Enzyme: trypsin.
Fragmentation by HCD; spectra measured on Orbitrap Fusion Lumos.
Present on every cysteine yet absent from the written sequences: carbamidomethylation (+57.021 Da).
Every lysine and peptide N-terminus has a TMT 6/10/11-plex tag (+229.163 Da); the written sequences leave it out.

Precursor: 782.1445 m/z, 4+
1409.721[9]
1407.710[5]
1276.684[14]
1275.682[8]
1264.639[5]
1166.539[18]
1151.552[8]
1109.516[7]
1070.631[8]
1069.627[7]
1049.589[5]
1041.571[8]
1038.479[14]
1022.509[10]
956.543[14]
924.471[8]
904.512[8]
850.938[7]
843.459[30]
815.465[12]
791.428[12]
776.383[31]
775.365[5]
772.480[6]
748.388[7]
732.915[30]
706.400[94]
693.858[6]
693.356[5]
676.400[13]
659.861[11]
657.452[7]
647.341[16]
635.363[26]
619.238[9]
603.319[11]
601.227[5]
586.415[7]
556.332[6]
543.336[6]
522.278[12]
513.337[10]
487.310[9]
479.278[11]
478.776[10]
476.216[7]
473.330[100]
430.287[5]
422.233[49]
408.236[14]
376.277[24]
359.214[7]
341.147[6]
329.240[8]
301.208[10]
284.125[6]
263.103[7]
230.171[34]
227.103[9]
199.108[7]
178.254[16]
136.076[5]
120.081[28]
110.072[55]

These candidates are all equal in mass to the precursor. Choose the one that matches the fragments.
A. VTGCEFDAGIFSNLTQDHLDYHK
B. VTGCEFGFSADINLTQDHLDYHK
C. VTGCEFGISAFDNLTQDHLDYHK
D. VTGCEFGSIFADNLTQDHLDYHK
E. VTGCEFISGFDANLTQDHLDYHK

Best fit: A
Matches (b and y ions) = 15 for A, 12 for B, 12 for C, 12 for D and 12 for E.

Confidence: near certain
Fragment ions: 376.277 is y1, 513.337 is y2, 676.400 is y3, 791.428 is y4, 904.512 is y5, 1041.571 is y6, 693.356 is y9++, 329.240 is b1, 430.287 is b2, 487.310 is b3, 647.341 is b4, 776.383 is b5, 1038.479 is b7, 1109.516 is b8, 1166.539 is b9, 748.388 is a5, 110.072 is H immonium, 120.081 is F immonium, 136.076 is Y immonium, 230.171 is intact tag, 693.858 is y9++ iso1